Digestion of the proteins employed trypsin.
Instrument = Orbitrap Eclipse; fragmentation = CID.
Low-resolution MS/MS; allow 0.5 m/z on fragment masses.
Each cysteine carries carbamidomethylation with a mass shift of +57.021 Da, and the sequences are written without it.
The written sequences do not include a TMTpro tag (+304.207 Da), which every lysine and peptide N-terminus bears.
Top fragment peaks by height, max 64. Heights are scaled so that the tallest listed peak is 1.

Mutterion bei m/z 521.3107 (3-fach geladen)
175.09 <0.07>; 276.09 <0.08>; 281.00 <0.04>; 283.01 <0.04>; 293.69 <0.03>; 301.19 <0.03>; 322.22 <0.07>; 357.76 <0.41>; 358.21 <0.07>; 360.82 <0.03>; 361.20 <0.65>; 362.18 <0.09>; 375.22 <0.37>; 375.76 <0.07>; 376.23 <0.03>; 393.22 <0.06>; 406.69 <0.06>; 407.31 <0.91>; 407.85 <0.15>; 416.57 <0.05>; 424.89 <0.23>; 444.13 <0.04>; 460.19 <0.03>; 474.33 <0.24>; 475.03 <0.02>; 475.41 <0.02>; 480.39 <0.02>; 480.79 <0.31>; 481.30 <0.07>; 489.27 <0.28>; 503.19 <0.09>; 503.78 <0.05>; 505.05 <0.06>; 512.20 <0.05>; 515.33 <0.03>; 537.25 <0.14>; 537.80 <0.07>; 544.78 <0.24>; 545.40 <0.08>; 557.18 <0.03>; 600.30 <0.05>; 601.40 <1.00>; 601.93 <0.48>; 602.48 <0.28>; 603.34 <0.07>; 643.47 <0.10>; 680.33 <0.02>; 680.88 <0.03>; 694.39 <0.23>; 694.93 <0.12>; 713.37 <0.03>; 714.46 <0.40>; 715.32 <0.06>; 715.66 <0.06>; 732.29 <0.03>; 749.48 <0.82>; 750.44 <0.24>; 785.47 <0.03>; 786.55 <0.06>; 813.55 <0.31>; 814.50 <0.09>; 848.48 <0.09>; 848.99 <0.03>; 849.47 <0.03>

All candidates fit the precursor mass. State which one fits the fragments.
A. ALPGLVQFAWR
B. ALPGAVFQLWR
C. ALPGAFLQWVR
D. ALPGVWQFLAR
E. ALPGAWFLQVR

B. The b and y ions that match come to 7 for A, 16 for B, 9 for C, 6 for D and 10 for E.

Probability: 0.99
Assigned peaks: b9++ (601.40); b6++ (407.31); y5 (749.48); y2 (361.20); b5++ (357.76); b5 (714.46); y5++ (375.22); b6 (813.55); b7++ (480.79); b2 or y8++ (489.27); b8++ (544.78); y3 (474.33); y5 isotope (750.44); b10++ (694.39); y6++ (424.89); y9++ (537.25); b4 (643.47); b6 isotope (814.50); y6 (848.48); y2 isotope (362.18); y1 (175.09); b5 isotope (715.32)